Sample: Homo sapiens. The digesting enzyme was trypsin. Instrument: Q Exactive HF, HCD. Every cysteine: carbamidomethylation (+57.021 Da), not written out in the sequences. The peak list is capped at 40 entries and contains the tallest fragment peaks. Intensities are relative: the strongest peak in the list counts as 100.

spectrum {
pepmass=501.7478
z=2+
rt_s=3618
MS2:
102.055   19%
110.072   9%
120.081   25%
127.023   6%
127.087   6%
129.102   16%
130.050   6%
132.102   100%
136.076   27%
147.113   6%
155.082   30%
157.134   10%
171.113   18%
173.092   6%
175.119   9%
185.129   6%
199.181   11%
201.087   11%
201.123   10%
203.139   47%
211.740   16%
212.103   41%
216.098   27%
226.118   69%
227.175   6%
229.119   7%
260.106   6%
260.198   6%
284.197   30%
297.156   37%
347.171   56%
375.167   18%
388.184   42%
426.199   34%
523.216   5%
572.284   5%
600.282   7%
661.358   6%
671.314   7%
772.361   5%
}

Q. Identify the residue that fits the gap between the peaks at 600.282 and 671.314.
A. A gap of 71.032 fits alanine (A), residue mass 71.037.

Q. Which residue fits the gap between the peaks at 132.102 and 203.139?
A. A gap of 71.037 fits alanine (A), residue mass 71.037.

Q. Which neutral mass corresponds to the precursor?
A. Neutral mass: 1001.481 Da; formula: (m/z − 1.00728) × 2.

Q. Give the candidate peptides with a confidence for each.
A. GPGYPQAEAL
P(correct): 0.99

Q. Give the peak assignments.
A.
102.06	immonium E
127.09	a2
132.10	y1
136.08	immonium Y
155.08	b2
185.13	y2-H2O
203.14	y2
212.10	b3
297.16	internal PQA
347.17	a4
375.17	b4
426.20	internal PQAE
572.28	a6
600.28	b6
671.31	b7

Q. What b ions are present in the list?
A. b2, b3, b4, b6 and b7.

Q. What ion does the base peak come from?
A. m/z 132.102 is due to y1, that is, the last residue (L), charge 1+.